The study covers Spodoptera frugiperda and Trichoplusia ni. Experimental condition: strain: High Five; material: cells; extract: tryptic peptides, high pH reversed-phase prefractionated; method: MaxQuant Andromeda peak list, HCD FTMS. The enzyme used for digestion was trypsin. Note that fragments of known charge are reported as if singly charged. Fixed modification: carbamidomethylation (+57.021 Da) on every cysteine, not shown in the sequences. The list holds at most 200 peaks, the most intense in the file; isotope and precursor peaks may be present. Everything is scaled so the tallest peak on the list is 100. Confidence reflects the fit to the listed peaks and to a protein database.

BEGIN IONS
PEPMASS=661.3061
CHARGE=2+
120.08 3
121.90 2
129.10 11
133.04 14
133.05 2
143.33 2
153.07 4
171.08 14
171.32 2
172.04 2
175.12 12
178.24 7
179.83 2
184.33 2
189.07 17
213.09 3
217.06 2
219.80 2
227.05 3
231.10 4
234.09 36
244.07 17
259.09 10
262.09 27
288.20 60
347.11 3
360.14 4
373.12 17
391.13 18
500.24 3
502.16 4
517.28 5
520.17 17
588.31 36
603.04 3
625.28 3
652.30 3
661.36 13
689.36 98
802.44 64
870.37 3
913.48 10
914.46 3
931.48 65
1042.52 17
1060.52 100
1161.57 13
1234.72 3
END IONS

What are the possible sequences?
CTEELTANDLR 0.99

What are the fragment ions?
* 133.04 = a(1)
* 175.12 = y(1)
* 213.09 = internal TE-H2O
* 231.10 = internal TE
* 234.09 = a(2)
* 244.07 = b(2)-H2O
* 259.09 = internal EE
* 262.09 = b(2)
* 288.20 = y(2)
* 360.14 = internal TEE
* 373.12 = b(3)-H2O
* 391.13 = b(3)
* 500.24 = y(4)-NH3
* 502.16 = b(4)-H2O
* 517.28 = y(4)
* 520.17 = b(4)
* 588.31 = y(5)
* 652.30 = parent-H2O^2
* 689.36 = y(6)
* 802.44 = y(7)
* 913.48 = y(8)-H2O
* 914.46 = y(8)-NH3
* 931.48 = y(8)
* 1042.52 = y(9)-H2O
* 1060.52 = y(9)
* 1161.57 = y(10)

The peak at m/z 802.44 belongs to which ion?
m/z 802.44 is y(7): the last 7 residues (LTANDLR), charge 1+.

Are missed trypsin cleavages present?
The peptide contains none.